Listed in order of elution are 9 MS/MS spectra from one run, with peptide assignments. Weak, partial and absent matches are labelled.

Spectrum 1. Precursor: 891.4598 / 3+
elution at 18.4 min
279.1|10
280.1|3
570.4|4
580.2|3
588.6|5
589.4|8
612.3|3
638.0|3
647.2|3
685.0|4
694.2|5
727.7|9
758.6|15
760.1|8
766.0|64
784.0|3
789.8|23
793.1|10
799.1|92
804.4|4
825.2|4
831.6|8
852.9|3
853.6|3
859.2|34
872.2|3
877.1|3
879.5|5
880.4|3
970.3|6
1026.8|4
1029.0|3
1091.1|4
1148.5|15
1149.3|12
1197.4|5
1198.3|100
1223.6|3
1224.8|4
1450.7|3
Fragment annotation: y2 +PY at 279.1; b3 +[TMT6plex]-VIQ at 570.4; b5 +PH at 804.4; b12^2 at 694.2; b13^2 +E at 758.6; b17^2 at 970.3; b18^2 +L at 1026.8; b19^3 +Q at 727.7; b20^2 +D at 1148.5; b20^3 at 766.0; b21^3 +V at 799.1; b21-H2O^3 or b21-NH3^3 at 793.1
ID: [TMT6plex]-VIQPHGGGSNPLEGTQHLQDVPY
Est. probability: 90%
Chemical formula: C115[13C]4H183N32[15N]O37; Calculated mass: 2671.3557 Da; Mass error: +0.7 ppm

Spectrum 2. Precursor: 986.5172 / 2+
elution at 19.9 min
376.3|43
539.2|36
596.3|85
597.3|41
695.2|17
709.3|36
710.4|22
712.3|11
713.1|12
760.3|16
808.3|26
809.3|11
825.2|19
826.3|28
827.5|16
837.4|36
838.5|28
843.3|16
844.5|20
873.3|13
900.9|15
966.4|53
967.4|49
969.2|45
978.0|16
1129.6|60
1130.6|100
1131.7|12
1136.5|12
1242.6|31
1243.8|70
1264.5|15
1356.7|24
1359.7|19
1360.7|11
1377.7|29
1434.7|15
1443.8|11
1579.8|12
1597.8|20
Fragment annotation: y1 +K[TMT6plex] at 376.3; y2 +Y at 539.2; y3 +G at 596.3; y4 +L at 709.3; y5 +Q at 837.4; y6 +E at 966.4; y7 +Y at 1129.6; y8 +L at 1242.6; y14^2 at 900.9; b9 at 843.3; b8-H2O at 712.3; b9-H2O at 825.2; b9-NH3 at 826.3; b8-NH3 or y10-H2O^2 at 713.1; y3 iso1 at 597.3
ID: TANEGGSLLYEQLGYK[TMT6plex]
Est. probability: 99%
Chemical formula: C85[13C]4H139N20[15N]O29; Calculated mass: 1971.0152 Da; Mass error: +2.3 ppm

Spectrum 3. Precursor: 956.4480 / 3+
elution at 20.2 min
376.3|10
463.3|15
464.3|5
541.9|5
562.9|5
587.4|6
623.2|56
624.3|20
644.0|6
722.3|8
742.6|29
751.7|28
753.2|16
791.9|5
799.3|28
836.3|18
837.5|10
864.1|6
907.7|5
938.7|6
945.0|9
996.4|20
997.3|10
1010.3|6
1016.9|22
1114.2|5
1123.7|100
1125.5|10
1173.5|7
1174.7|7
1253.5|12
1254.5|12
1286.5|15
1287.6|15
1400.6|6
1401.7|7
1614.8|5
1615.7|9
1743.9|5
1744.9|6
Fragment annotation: y1 +K[TMT6plex] at 376.3; y2 +S at 463.3; y3 +C[Carbamidomethyl] at 623.2; y4 +V at 722.3; y5 +N at 836.3; y6 +C[Carbamidomethyl] at 996.4; y7^2 +Q at 562.9; y8 +E at 1253.5; y11^2 +NTL at 791.9; b4 at 753.2; b6 +PC[Carbamidomethyl] at 1010.3; b7 +Y at 1173.5; b8 +I at 1286.5; b9 +N at 1400.6; b10^2 +T at 751.7; b11 +L at 1614.8; b12 +E at 1743.9; b11-H2O^2 or b11-NH3^2 at 799.3; y5 iso1 at 837.5; y6 iso1 at 997.3; y8 iso1 at 1254.5; b8 iso1 at 1287.6; b12 iso1 at 1744.9
ID: [TMT6plex]-AYC[Carbamidomethyl]EPC[Carbamidomethyl]YINTLEQC[Carbamidomethyl]NVC[Carbamidomethyl]SK[TMT6plex]
Est. probability: 99%
Chemical formula: C115[13C]8H193N29[15N]2O39S4; Calculated mass: 2866.3164 Da; Mass error: +2.0 ppm

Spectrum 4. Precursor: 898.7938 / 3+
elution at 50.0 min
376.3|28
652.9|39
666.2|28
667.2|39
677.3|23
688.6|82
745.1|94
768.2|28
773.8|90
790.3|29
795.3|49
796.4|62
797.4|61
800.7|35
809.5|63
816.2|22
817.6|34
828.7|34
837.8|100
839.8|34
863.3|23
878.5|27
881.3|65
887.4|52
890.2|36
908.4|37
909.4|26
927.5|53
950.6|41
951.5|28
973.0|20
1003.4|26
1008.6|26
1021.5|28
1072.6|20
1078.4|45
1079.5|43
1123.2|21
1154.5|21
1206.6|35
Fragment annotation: y5 at 667.2; y6 +Q at 795.3; y7 +L at 908.4; y8 +L at 1021.5; y9 +G at 1078.4; y11 +GA at 1206.6; b4 at 677.3; b5 +L at 790.3; b11^2 at 688.6; b12^2 +L at 745.1; b13^2 +G at 773.8; b15^2 +AG at 837.8; b17^2 +LL at 950.6; b7 or y8-H2O at 1003.4; y7 iso1 at 909.4
ID: [TMT6plex]-SC[Carbamidomethyl]TVLNVEGDALGAGLLQN[Deamidated]YVDR
Est. probability: 60%
Runners-up: [TMT6plex]-SC[Carbamidomethyl]TVLNVEGDALGAGLLQ[Deamidated]NYVDR (confidence 25%)

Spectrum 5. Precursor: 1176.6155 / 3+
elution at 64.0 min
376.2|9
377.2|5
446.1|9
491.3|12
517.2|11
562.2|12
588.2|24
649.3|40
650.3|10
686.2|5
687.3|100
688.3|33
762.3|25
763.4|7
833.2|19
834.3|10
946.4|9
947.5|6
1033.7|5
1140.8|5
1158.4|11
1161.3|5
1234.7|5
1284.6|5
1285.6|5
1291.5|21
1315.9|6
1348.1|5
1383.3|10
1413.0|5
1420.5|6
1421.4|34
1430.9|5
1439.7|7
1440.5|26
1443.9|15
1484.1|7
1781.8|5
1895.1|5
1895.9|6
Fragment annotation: y1 +K[TMT6plex] at 376.2; y2 +D at 491.3; y3 +A at 562.2; y4 +S at 649.3; y5 +L at 762.3; y6 +A at 833.2; y7 +L at 946.4; y11 at 1443.9; y23^2 at 1420.5; b2 +[TMT6plex]-SE at 446.1; b3 +A at 517.2; b4 +A at 588.2; b5 +V at 687.3; b20^2 at 1234.7; b21^2 +I at 1291.5; b22^2 +L at 1348.1; b23^2 +A at 1383.3; b24^2 +L at 1439.7; b17-H2O^2 at 1033.7; b19-H2O^2 at 1161.3; y4 iso1 at 650.3; b5 iso1 at 688.3; y5 iso1 at 763.4; y6 iso1 at 834.3; y7 iso1 at 947.5
ID: [TMT6plex]-SEAAVPPWVDTNDEETIQQQILALSADK[TMT6plex] at M+1
Est. probability: 60%
Runners-up: [TMT6plex]-SEAAVPPWVDTN[Deamidated]DEETIQQQILALSADK[TMT6plex] (confidence 25%)

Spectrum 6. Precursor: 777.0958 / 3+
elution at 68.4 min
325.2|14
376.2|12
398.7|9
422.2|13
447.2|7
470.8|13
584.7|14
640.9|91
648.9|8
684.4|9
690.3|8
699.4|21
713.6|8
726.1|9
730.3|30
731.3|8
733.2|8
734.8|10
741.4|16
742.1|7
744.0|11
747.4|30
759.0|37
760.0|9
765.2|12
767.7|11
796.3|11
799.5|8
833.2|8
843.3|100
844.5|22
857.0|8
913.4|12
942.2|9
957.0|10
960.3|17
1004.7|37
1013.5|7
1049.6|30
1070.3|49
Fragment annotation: y8 at 833.2; y10 +SE at 1049.6; b6 at 730.3; b7 +I at 843.3; b8^2 +P at 470.8; b10^2 +IN at 584.7; b11^2 +I at 640.9; b12^2 +S at 684.4; b14^2 +ET at 799.5; b15^2 +D at 857.0; b16^2 +L at 913.4; b17^2 +S at 957.0; b18^2 +L at 1013.5; b19^2 +L at 1070.3; b18-H2O^2 at 1004.7; b6 iso1 at 731.3; b7 iso1 at 844.5
ID: [TMT6plex]-VGSAADIPINISETDLSLLTA
Est. probability: 60%

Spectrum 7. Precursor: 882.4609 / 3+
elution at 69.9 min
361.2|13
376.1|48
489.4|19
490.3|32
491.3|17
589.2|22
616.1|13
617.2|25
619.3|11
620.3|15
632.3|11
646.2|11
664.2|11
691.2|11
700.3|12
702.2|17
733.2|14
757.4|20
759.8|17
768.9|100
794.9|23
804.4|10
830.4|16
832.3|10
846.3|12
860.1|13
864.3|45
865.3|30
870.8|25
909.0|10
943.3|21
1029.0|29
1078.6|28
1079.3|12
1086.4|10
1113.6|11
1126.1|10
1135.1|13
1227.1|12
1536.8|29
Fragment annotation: y3 +SVR at 361.2; y4 +E at 490.3; y5 +V at 589.2; y6 +L at 702.2; y7 +Q at 830.4; y8 +L at 943.3; y10 +GI at 1113.6; b4 at 700.3; b17^2 at 1029.0; y21-H2O^2 at 1135.1; b21-H2O^2 at 1227.1; b18^2 or y20-H2O^2 at 1078.6
ID: [TMT6plex]-ELDLSN[Deamidated]NC[Carbamidomethyl]LGDAGILQLVESVR
Est. probability: 45%
Runners-up: [TMT6plex]-ELDLSNN[Deamidated]C[Carbamidomethyl]LGDAGILQLVESVR (confidence 40%)

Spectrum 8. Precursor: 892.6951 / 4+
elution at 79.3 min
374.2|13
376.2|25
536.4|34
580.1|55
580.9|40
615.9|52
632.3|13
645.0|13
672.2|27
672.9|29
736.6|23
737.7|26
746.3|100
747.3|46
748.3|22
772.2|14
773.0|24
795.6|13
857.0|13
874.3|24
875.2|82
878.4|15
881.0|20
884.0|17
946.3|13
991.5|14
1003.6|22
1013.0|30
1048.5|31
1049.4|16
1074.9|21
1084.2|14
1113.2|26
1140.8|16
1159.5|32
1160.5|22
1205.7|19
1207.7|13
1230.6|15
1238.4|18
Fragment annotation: y1 +K[TMT6plex] at 376.2; y2 +C[Carbamidomethyl] at 536.4; y4 +PI at 746.3; y5 +Q at 874.3; y9^2 at 645.0; b6 at 946.3; b8 +NV at 1159.5; b9 +A at 1230.6; b9^2 at 615.9; y3-NH3 at 632.3; y6 or y14-H2O^2 at 1003.6; y4 iso1 at 747.3; b8 iso1 at 1160.5
ID: [TMT6plex]-TQDQDENVALEAC[Carbamidomethyl]EFWLTLAEQPIC[Carbamidomethyl]K[TMT6plex] at M+1
Est. probability: 90%
Chemical formula: C150[13C]8H246N36[15N]2O51S2; Calculated mass: 3565.7475 Da

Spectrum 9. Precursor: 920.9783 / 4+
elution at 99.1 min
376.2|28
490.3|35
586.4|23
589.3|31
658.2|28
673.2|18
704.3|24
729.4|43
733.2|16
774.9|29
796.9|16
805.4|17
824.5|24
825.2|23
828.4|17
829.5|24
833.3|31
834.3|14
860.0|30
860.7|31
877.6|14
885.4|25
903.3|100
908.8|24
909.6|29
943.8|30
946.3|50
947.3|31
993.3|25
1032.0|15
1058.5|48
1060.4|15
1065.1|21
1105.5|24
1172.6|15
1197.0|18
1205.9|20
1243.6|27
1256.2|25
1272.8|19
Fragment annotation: y1 +K[TMT6plex] at 376.2; y2 +N at 490.3; y3 +V at 589.3; y4 +D at 704.3; y5 +E at 833.3; y6 +L at 946.3; y12^2 at 824.5; y13^2 +A at 860.0; y17^2 at 1105.5; b4 at 658.2; b5 +A at 729.4; b6 +V at 828.4; b8 +DD at 1058.5; b9^2 +I at 586.4; y11^2 or y18^3 at 774.9; y5 iso1 at 834.3; y6 iso1 at 947.3
ID: [TMT6plex]-VLTDAVDDITSIDDFLAVSENHILEDVNK[TMT6plex] with a sodium ion in place of a proton (+21.982 Da); the site is not settled
Est. probability: 90%

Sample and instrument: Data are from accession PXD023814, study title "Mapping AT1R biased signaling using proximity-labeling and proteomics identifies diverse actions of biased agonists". Source species: Homo sapiens. The sample: material: cells (streptavidin-enriched proximity-labeled proteins); genotype: doxycycline-inducible AT1R-APEX overexpression; extract: biotin-streptavidin enrichment; method: TMT multiplexed labeling, Orbitrap. Proteins were digested with trypsin. The method of fragmentation was CID. Fragment masses are of low resolution, good to about 0.5 m/z.